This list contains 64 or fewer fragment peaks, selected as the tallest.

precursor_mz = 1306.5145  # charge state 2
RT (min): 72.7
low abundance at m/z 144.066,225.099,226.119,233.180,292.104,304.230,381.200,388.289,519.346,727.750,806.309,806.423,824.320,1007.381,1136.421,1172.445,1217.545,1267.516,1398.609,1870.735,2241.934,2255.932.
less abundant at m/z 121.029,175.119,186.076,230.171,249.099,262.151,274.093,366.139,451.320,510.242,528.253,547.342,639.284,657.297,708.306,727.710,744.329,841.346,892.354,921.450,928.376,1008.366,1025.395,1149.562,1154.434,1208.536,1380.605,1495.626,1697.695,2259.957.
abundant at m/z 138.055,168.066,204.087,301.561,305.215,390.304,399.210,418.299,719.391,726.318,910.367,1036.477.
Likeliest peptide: [+304.2071]-LEGDSDDLLEDS[+79.9663]DS[+79.9663]EEHSR
Reliability: confident
Mods: a TMTpro tag on the N-terminus, phosphorylation on S12 and phosphorylation on S14 | Chemical formula: C92[13C]7H157N25[15N]2O51P2 | Calculated mass: 2611.0173 Da | Share of listed intensity explained: 44% | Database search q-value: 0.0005 | Taxon: Mus musculus | Residues the ladder does not order: G3-D4, L9-S14
Fragment ions:
| m/z | ion |
|---|---|
| 175.119 | y1 |
| 262.151 | y2 |
| 399.210 | y3 |
| 528.253 | y4 |
| 657.297 | y5 |
| 418.299 | b1 |
| 547.342 | b2 |
| 719.391 | b4 |
| 806.423 | b5 |
| 921.450 | b6 |
| 1036.477 | b7 |
| 1149.562 | b8 |
| 381.200 | y3-H2O |
| 510.242 | y4-H2O |
| 639.284 | y5-H2O |
| 726.318 | y6-H3PO4 |
| 841.346 | y7-H3PO4 |
| 390.304 | a1 |
| 519.346 | a2 |
| 225.099 | HS internal |
| 305.215 | cleaved tag |

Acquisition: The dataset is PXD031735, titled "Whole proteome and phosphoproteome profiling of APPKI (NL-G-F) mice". The sample originates from Mus musculus. Conditions of this sample: material: brain. Enzymatic digestion was performed using trypsin. Instrument and fragmentation method: Q Exactive HF, HCD.